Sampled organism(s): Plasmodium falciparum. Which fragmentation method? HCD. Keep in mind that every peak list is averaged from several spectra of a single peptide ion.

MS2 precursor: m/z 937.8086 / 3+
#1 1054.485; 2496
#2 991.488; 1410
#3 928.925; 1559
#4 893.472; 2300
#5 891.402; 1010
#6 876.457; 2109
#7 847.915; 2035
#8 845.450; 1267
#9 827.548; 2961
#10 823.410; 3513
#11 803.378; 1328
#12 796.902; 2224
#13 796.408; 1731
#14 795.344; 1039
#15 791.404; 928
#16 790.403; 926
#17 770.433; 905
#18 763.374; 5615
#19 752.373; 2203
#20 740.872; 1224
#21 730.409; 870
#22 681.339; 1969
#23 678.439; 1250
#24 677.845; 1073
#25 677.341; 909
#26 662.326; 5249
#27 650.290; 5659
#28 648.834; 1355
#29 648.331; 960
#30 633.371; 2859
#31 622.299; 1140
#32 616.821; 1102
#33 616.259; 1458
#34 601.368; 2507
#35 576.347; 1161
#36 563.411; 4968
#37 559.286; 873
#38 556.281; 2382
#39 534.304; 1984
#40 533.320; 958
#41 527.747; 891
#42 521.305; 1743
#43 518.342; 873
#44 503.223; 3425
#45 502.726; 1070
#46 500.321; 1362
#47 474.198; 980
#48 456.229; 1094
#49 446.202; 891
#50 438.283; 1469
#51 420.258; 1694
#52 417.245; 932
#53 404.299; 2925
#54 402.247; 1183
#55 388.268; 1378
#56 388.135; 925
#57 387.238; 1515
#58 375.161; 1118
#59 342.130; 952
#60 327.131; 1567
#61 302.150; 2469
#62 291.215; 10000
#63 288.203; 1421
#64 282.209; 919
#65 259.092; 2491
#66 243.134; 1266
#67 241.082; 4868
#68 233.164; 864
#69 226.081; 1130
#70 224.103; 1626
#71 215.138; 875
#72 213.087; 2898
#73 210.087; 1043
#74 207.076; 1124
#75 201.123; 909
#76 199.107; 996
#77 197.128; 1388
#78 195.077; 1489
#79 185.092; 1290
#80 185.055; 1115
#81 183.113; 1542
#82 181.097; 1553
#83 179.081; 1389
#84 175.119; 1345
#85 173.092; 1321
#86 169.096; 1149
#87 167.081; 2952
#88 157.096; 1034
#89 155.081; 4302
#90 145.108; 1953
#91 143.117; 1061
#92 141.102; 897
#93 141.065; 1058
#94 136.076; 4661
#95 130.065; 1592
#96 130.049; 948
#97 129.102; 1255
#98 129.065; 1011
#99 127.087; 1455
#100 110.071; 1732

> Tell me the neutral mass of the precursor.
Take the m/z, subtract 1.00728, multiply what remains by 3, and you get 2810.404 Da.

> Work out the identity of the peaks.
| m/z | ion |
|---|---|
| 291.22 | y(1) |
| 420.26 | y(2) |
| 521.31 | y(3) |
| 681.34 | y(4) |
| 752.37 | y(5) |
| 823.41 | y(6) |
| 375.16 | b(2) |
| 503.22 | b(3) |
| 650.29 | b(4) |
| 763.37 | b(5) |
| 876.46 | b(6) |
| 991.49 | b(7) |
| 402.25 | y(2)-H2O |
| 622.30 | a(4) |
| 327.13 | int PDN |
| 474.20 | int PDNF |
| 145.11 | tag ion |

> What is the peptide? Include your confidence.
[iTRAQ4plex]-DDQFLLDGQLLPDNFIAAC[Carbamidomethyl]TEK[iTRAQ4plex] (near certain, 99%)

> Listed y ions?
y1, y2, y3, y4, y5 and y6.

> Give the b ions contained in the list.
b2, b3, b4, b5, b6 and b7.

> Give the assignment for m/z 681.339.
m/z 681.339 is assigned as y(4), that is, the last 4 residues (CTEK), charge 1+.